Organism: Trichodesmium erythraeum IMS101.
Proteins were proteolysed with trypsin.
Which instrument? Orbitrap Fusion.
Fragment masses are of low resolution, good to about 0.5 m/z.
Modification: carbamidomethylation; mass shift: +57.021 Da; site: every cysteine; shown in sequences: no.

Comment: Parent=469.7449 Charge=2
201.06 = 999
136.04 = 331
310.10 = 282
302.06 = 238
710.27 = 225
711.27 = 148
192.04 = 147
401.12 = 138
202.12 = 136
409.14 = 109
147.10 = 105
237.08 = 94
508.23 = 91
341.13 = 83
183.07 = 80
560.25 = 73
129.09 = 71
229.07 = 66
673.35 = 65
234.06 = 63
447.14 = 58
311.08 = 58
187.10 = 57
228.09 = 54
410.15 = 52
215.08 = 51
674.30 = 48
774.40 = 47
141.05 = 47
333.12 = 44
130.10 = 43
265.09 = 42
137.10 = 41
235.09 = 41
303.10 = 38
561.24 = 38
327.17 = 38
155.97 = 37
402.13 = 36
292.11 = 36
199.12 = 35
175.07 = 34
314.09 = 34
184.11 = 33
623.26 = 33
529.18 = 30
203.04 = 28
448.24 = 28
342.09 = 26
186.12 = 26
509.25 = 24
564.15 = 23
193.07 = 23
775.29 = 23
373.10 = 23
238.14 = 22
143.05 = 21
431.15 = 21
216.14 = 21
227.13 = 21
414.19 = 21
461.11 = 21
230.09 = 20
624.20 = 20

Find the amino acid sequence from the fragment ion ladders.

At charge 2+, a precursor m/z of 469.7449 gives a neutral mass of 937.475 Da.

y series | from C-terminus | start H2O + H+ (19.018):
y1 147.10: +128.08 = K/Q
y2 310.10: +163.00 = Y
y3 409.14: +99.04 = V
y4 508.23: +99.09 = V
y5 623.26: +115.03 = D
y6 710.27: +87.01 = S
Remaining mass between the last y ion and MH+: 228.21 = a gap, perhaps D + L/I, or E + V, or M + P, or N + N

b series read N-terminus first; origin at a proton (1.007):
b2 229.07: +228.06 = a gap, perhaps D + L/I, or E + V, or M + P, or N + N
b4 431.15: +202.08 = a gap, perhaps A + M, or D + S, or T + T

What the steps support is {228.06}SDVVY(K/Q); they leave the rest open.

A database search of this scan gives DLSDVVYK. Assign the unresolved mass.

DL accounts for the 228.06 gap (calc. 228.111).
Calculated mass 937.476 Da; observed 937.475 Da.

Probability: 0.99
Ions assigned:
201.06 a2
136.04 imm(Y)
310.10 y2
710.27 y6
409.14 y3
147.10 y1
508.23 y4
229.07 b2
774.40 b7-H2O
292.11 y2-H2O
623.26 y5
509.25 y4 iso1
775.29 b7-H2O iso1
431.15 b4